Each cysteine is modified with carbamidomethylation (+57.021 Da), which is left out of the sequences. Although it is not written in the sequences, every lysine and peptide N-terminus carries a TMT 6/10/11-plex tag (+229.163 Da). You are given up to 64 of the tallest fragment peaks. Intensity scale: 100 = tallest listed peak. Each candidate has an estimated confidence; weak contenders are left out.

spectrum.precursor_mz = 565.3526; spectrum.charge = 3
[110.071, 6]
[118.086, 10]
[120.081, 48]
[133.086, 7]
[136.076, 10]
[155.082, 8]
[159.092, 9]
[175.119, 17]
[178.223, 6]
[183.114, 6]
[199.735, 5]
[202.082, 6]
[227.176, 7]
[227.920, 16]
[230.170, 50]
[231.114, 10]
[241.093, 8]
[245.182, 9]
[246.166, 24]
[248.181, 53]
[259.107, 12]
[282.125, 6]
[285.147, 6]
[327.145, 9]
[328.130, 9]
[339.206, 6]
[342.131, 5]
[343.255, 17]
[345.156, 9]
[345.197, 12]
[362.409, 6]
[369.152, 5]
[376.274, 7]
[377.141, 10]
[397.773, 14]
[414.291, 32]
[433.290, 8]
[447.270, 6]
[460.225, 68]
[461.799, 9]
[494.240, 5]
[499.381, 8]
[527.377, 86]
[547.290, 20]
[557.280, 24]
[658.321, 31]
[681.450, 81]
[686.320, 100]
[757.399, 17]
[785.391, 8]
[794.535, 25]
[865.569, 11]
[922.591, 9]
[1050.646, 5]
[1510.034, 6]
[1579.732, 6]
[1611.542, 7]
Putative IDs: {"IAIPGLAGAGNSVLLV": "near certain, 99%"}
Molecular formula: C75[13C]4H137N18[15N]O21 | Theoretical neutral mass: 1693.0341 Da | Precursor mass error: +1.1 ppm | Backbone bonds with an ion: 9 of 15 | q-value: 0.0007 | Protein: Polypyrimidine tract-binding protein 1 (PTBP1, P26599) | Position in protein: 352-367 | Precursor neutral mass: 1693.036 Da | Termini: one end was not made by the enzyme
Explained peaks:
mz,ion
118.09,y1
343.26,b1
414.29,b2
527.38,b3
681.45,b5
794.54,b6
865.57,b7
922.59,b8
1050.65,b10
499.38,a3
230.17,intact tag

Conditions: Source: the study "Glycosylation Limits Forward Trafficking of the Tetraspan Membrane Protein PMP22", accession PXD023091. This one is from Homo sapiens. The study asks how N-glycosylation and ER quality control factors limit plasma membrane trafficking of PMP22 and its Charcot-Marie-Tooth disease variants. Myc-tagged wild type, glycosylation-deficient N41Q and unstable L16P PMP22 were expressed in HEK293 cells and co-immunoprecipitated with anti-myc beads; interacting proteins were quantified by TMT 6-plex against mock (untagged) controls. Sample details: strain: HEK293; material: cell lysate; treatment: anti-myc co-immunoprecipitation (PMP22 bait); extract: anti-myc immunoprecipitate; method: TMT 6-plex, MudPIT LC-MS/MS. Peptides were generated by digestion with trypsin. Dissociation method: HCD.